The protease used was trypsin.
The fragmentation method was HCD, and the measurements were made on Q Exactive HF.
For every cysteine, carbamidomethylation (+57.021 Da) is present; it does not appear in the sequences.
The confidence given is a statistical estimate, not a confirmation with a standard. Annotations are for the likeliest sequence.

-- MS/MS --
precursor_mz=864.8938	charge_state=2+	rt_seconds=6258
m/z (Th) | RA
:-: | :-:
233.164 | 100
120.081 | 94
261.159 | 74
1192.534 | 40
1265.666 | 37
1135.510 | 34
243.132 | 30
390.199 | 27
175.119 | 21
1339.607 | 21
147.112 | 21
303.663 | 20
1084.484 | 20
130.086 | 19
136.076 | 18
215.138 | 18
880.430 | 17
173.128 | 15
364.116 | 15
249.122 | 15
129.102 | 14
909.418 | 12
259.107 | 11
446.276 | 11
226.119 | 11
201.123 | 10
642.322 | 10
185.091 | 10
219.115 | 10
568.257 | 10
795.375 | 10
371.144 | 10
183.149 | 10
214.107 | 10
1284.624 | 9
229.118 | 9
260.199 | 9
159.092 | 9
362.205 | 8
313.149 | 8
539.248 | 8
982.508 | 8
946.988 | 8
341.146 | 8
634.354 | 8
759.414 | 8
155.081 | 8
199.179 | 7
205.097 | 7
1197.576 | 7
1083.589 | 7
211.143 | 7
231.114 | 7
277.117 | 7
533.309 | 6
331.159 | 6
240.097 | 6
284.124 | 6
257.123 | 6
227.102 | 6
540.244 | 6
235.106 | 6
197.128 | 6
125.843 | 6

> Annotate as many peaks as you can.
147.11: y1 +K | 260.20: y2 +I | 446.28: y3 +W | 533.31: y4 +S | 634.35: y5 +T | 909.42: y7 +N[Deamidated]C | 1135.51: y9 +PE | 568.26: y9^2 | 1192.53: y10 +G | 1339.61: y11 +F | 261.16: b2 +FL | 390.20: b3 +E | 129.10: y1-18 | 130.09: y1-17 | 233.16: a2 | 362.21: a3 | 155.08: int. GP | 205.10: int. FG | 215.14: int. LE-28 | 227.10: int. PE | 243.13: int. LE | 249.12: int. EF-28 | 259.11: int. EF-18 | 277.12: int. EF | 284.12: int. GPE | 120.08: immonium F | 159.09: immonium W

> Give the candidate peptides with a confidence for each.
1. FLEFGPEN[Deamidated]CTSWIK (strong)

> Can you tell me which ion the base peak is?
The peak at m/z 233.164 comes from a2, that is, the first 2 residues (FL), charge 1+, minus CO.

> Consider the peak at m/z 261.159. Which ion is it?
For m/z 261.159, the assignment is b2: the first 2 residues (FL), charge 1+.